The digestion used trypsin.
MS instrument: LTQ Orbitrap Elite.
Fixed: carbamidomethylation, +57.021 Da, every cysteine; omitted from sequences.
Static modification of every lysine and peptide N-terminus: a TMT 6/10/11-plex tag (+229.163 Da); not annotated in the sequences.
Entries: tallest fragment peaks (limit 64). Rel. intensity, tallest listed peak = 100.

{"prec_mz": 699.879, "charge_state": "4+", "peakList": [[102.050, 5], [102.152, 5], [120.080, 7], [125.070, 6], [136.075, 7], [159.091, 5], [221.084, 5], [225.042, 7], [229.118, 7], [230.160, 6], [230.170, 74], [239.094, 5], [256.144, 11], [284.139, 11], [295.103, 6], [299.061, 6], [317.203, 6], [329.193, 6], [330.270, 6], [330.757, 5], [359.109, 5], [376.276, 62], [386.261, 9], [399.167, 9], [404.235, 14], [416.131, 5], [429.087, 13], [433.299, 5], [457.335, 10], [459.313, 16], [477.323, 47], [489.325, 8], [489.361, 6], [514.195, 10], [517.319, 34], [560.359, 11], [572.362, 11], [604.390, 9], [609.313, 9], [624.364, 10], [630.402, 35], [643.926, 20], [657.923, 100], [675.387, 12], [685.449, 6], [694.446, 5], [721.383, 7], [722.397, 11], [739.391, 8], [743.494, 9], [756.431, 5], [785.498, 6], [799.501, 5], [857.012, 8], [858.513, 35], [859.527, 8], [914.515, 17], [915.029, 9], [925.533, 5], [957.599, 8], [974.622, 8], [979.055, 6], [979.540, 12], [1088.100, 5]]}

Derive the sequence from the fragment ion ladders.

The precursor at m/z 699.879, charge 4+, has a neutral mass of 2795.487 Da.

From the C-terminus, the y series, with water plus one proton (19.018) as its origin:
y1 376.276: +357.258 = K(+229.16)
y2 477.323: +101.047 = T
y3 624.364: +147.041 = M(+15.99)
y4 739.391: +115.027 = D
Interval from the last y ion to the full peptide (MH+): 2057.10 = a gap, not read here

b ladder (N-terminus first), start = proton (1.007):
b1 317.203: +316.196 = S with the terminal +229.16
b2 404.235: +87.032 = S
b3 517.319: +113.084 = L/I
b4 630.402: +113.083 = L/I
b5 743.494: +113.092 = L/I
b6 858.513: +115.019 = D
b7 957.599: +99.086 = V

Joining the ladders at b 957.599 and y 739.391: 1100.51 = a gap, not read here

Partial sequence: SSLLLDV{1100.51}DM[Oxidation]TK. Any L could be I.

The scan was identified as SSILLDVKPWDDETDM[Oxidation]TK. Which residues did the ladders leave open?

K[TMT6plex]PWDDET weighs 1100.534, for the gap of 1100.51.
Total: 2795.487 Da calculated, 2795.487 Da from the precursor.

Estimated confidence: almost certain, 99%
Fragment matches:
376.276 y1
477.323 y2
624.364 y3
739.391 y4
317.203 b1
404.235 b2
517.319 b3
630.402 b4
743.494 b5
858.513 b6
957.599 b7
657.923 b8^2
799.501 b10^2
857.012 b11^2
914.515 b12^2
979.055 b13^2
459.313 y2-18
230.160 y2-18^2
560.359 y3-64
675.387 y4-64
721.383 y4-18
489.325 a3
229.118 int(LD)
256.144 int(PW-28)
284.139 int(PW)
399.167 int(PWD)
457.335 int(VK)
514.195 int(PWDD)
572.362 int(DVK)
685.449 int(LDVK)
756.431 int(KPWD)
159.091 immonium W
230.170 whole tag